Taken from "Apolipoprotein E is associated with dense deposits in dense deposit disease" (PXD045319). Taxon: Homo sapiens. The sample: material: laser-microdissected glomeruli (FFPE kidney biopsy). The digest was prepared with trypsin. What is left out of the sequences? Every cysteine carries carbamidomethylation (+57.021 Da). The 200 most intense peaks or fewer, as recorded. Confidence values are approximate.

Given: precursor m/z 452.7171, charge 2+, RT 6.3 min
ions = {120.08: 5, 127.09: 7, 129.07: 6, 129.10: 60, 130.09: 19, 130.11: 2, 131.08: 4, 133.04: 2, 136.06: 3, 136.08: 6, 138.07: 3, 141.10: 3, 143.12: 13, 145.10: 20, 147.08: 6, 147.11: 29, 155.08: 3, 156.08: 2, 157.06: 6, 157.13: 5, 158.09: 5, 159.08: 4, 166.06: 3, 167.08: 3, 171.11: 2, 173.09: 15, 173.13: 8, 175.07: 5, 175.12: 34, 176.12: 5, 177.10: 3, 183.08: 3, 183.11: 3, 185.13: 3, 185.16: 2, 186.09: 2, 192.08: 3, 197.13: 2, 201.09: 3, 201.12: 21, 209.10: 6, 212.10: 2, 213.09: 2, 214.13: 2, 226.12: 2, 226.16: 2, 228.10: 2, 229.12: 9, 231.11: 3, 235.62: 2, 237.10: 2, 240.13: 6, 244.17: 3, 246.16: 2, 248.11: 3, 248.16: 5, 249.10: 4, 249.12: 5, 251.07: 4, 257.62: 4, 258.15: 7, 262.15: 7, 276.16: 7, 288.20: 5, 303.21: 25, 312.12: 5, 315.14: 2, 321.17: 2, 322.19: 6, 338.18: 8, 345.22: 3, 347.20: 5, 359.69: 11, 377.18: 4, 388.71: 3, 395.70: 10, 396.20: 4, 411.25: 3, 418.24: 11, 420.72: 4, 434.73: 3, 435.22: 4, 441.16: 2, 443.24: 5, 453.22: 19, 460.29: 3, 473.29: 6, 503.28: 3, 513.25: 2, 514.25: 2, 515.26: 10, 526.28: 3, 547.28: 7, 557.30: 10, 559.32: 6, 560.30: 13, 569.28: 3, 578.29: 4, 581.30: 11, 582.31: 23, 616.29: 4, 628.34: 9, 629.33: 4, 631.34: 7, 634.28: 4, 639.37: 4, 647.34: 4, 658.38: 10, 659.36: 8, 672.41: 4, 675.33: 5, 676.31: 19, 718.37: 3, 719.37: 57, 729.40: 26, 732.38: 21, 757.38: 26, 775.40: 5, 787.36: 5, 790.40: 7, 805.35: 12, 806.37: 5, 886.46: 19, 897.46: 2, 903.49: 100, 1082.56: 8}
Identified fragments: y(1) at 147.11; y(2) at 276.16; y(3) at 347.20; y(4) at 418.24; y(5) at 547.28; y(6) at 676.31; y(7) at 805.35; b(2) at 229.12; y(1)-H2O at 129.10; y(1)-NH3 at 130.09; y(2)-H2O at 258.15; y(7)-H2O at 787.36; a(2) at 201.12; y(1)-H2O isotope at 130.11
Top hit: VEEEAAQ[Deamidated]K
ID confidence: 90%
Formula: C37H61N9O17 | Calculated monoisotopic mass: 903.4185 Da | Mass error: +1.2 ppm | Bonds covered: 7 of 7 | Taxon: Homo sapiens